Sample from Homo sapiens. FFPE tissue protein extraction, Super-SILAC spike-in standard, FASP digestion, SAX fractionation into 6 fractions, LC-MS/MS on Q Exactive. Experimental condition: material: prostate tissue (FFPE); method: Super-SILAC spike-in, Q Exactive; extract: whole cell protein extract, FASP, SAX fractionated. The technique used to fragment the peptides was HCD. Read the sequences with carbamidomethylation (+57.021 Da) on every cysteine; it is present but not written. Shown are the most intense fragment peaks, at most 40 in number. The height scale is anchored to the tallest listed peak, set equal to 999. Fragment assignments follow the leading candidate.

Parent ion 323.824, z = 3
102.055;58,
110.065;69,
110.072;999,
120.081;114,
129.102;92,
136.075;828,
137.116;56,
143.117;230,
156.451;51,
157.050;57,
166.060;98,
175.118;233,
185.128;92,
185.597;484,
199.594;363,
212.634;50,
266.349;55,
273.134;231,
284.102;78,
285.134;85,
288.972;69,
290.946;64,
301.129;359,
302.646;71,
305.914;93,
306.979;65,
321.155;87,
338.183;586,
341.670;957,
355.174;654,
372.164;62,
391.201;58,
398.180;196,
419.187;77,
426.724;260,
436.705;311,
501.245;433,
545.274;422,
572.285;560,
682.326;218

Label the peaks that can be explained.
  175.118 y1 +R
  338.183 y2 +Y
  501.245 y3 +Y
  572.285 y4 +A
  355.174 y5^2 +H
  436.705 y6^2 +Y
  398.180 b3 +PYH
  199.594 b3^2
  321.155 y2-NH3
  273.134 internal-YH-CO
  301.129 internal-YH
  372.164 internal-YHA
  110.072 H immonium
  136.075 Y immonium

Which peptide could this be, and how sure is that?
PYHAYYR - 99%

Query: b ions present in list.
b3.

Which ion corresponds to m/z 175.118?
For m/z 175.118, the assignment is y1: the last residue (R), charge 1+.

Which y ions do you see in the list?
y1, y2, y3, y4, y5 and y6.

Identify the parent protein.
Splicing factor 3A subunit 1 (SF3A1, Q15459), residues 89 to 95.